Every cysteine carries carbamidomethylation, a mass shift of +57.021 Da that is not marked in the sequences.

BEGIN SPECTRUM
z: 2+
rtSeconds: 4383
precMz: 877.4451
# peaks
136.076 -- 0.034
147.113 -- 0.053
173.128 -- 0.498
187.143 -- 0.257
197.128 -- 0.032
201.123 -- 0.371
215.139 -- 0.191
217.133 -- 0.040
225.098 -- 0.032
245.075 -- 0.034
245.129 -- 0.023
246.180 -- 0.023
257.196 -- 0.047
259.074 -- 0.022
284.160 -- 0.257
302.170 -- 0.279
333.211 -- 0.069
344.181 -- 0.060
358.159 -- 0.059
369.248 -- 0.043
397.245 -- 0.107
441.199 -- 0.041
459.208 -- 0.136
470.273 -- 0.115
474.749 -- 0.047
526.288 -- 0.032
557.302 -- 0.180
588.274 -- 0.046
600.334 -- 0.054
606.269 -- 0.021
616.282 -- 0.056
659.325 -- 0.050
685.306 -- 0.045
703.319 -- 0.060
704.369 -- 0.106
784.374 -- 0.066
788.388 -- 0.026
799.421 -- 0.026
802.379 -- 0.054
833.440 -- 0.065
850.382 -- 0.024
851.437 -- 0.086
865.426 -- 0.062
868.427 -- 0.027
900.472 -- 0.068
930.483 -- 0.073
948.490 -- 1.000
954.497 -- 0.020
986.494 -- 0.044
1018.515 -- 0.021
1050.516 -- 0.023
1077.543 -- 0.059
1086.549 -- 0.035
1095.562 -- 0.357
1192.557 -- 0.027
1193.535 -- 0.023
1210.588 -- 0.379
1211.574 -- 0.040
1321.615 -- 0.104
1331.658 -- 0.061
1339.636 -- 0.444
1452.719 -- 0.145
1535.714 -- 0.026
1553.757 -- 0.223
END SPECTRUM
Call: TVTLEDFPFFSHSVK
Confidence: firm
Alternative assignments: none found
PTMs: none
Chemical formula: C83H120N18O24
Precursor mass error: +1.9 ppm
Intensity explained: 86%
Bond coverage: 13 of 14
Organism: Sordaria macrospora
Precursor neutral mass: 1752.876 Da
Identified fragments:
147.113	y1
173.128	a2
187.143	internal-TL-CO
197.128	internal-TL-H2O
201.123	b2
215.139	internal-TL
217.133	internal-FP-CO
225.098	internal-SH
245.075	internal-ED
245.129	internal-FP
246.180	y2
284.160	b3-H2O
302.170	b3
333.211	y3
344.181	internal-TLE
358.159	internal-LED
397.245	b4-H2O
459.208	internal-TLED
470.273	y4
474.749	y8 2+
526.288	b5-H2O
557.302	y5
616.282	internal-PFFSH
659.325	b6
703.319	internal-PFFSHS
704.369	y6
788.388	b7-H2O
851.437	y7
868.427	prec-H2O 2+
930.483	y8-H2O
948.490	y8
1050.516	b9
1077.543	y9-H2O
1095.562	y9
1210.588	y10
1321.615	y11-H2O
1339.636	y11
1452.719	y12
1553.757	y13

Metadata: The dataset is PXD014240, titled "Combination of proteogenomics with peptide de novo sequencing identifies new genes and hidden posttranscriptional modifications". Sampled organism(s): Sordaria macrospora. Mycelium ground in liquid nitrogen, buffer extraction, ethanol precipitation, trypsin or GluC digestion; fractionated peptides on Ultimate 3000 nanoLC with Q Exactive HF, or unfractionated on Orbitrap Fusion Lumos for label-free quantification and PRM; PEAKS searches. Experimental condition: strain: R19027 (wild type); genotype: wild type; genome: PRJNA391581; material: mycelium; time: 7 days; medium: BMM liquid medium; method: trypsin digestion, pH 8. Digested with trypsin.